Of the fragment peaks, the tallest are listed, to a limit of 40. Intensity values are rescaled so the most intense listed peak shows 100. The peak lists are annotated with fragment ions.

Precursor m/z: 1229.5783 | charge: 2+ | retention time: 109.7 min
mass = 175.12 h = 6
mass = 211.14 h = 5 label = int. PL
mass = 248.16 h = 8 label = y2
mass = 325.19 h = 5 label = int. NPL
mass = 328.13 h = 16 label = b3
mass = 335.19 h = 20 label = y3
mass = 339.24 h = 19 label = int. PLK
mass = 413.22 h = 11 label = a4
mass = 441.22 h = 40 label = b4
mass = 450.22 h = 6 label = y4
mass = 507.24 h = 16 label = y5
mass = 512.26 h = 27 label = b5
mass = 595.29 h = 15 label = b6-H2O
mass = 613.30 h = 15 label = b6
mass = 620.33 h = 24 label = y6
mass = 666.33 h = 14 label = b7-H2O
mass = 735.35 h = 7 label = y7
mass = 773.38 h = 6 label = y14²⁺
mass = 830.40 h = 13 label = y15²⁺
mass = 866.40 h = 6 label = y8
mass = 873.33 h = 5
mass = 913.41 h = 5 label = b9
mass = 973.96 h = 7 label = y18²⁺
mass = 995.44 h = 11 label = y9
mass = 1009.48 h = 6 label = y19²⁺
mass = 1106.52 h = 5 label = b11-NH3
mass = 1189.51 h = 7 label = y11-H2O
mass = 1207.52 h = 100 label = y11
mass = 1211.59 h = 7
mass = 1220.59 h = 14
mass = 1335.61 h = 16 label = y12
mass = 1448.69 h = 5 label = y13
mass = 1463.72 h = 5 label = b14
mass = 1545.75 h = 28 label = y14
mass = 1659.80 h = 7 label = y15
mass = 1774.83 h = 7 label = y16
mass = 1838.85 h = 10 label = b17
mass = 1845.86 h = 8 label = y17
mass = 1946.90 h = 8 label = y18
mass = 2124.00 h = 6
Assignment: C[+39.9949]LALATADNPLKPDEMDLGDSTK
Conf.: 70%
Measured neutral mass: 2457.142 Da

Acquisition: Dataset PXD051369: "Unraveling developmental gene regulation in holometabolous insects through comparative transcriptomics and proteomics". The sample was sourced from Bombyx mori. Sample conditions: material: whole animal; time: pupa, day 3 post-pupation; stage: pupa. Digestion enzyme: trypsin. MS instrument: Orbitrap Exploris 480 | fragmentation: HCD.